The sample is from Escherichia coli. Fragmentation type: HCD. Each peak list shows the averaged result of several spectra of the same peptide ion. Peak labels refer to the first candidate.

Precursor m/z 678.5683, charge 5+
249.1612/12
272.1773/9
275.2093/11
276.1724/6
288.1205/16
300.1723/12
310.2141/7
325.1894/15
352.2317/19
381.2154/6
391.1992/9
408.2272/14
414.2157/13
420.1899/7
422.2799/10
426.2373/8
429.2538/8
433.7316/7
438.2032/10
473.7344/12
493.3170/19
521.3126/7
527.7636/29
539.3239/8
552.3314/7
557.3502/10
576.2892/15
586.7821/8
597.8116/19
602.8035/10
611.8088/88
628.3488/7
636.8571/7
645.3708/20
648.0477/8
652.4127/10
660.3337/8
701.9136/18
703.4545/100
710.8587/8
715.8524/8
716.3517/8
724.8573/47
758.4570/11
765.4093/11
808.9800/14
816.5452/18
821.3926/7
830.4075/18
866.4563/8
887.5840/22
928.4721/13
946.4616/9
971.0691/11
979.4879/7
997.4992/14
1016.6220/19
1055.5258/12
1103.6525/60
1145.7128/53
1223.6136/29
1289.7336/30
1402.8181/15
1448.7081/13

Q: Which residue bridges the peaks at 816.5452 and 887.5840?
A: Observed 71.0388, residue mass 71.0371, matched to alanine (A).

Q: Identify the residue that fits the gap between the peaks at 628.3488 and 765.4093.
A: Gap: 137.0605 | Match: histidine (H) | Residue mass: 137.0589

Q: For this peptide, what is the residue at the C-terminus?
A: Lysine, written K.

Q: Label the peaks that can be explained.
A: y2 +KK (275.21), y3 +F (422.28), y4 +A (493.32), y6 +PI (703.45), y6(2+) (352.23), y7 +L (816.55), y8 +A (887.58), y9 +E (1016.62), y10 +S (1103.65), y10(2+) (552.33), y11 +W (1289.73), y11(2+) (645.37), y12 +L (1402.82), y12(2+) (701.91), y13(2+) +I (758.46), y14(2+) +T (808.98), y17(2+) +PNL (971.07), b3 +YLH (414.22), b5 +TL (628.35), b6 +H (765.41), b7 +T (866.46), b7(2+) (433.73), b8 +M (997.50), b9(2+) +G (527.76), b10(2+) +P (576.29), b11(2+) +A (611.81), b12(2+) +P (660.33), b13 +E (1448.71), b13(2+) (724.86), b15(2+) +PN (830.41), y11-NH3(2+) (636.86), b8-H2O (979.49), b11-H2O(2+) (602.80), b13-H2O(2+) (715.85), a2 (249.16), int(LW-CO) (272.18), int(FK) (276.17), int(SEA) (288.12), int(LW) (300.17), int(PNL) (325.19), int(PNLT) (426.24), int(PIAF) (429.25), int(PEPN) (438.20), int(PNLTI) (539.32), int(PIAFK) (557.35), int(PNLTIL) (652.41), b13-H2O(2+) 13C (716.35)

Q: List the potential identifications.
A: YLHTLHTMGPAPEPNLTILWSEALPIAFKK
P(correct): 99%

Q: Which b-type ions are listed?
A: b3, b5, b6, b7, b8, b9, b10, b11, b12, b13 and b15.

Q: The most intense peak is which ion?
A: m/z 703.4545 is y6: the last 6 residues (PIAFKK), charge 1+.

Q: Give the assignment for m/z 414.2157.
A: m/z 414.2157 = b3; the first 3 residues (YLH), charge 1+.